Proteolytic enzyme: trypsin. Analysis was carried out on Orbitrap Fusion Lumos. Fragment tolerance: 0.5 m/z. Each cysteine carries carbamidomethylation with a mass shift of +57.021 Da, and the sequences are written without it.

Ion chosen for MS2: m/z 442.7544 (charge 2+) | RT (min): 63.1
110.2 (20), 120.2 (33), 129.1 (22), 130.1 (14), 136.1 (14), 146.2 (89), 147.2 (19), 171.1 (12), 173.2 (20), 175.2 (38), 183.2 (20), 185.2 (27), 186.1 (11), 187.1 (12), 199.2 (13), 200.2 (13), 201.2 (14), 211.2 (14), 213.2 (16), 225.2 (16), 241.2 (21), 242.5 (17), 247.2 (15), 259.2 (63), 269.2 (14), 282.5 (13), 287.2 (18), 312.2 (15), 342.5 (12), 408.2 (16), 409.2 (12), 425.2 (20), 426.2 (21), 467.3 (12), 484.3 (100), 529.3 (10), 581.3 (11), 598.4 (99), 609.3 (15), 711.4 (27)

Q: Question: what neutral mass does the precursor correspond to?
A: First m/z − 1.00728, then × 2: 883.494 Da.

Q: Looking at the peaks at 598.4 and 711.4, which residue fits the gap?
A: Subtraction gives 113.0, which matches the residue mass of leucine or isoleucine (L/I) (113.1).

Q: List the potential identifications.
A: {"(ac)-MLNPIVR": "99%"}

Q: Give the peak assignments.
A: 146.2 a1 | 175.2 y1 | 259.2 a2 | 269.2 b2-18 | 287.2 b2 | 467.3 y4-17 | 484.3 y4 | 581.3 y5-17 | 598.4 y5 | 711.4 y6

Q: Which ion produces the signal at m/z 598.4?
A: Assignment for m/z 598.4: y5, i.e. the last 5 residues (NPIVR), charge 1+.

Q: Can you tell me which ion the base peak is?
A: That peak, m/z 484.3, is y4: the last 4 residues (PIVR), charge 1+.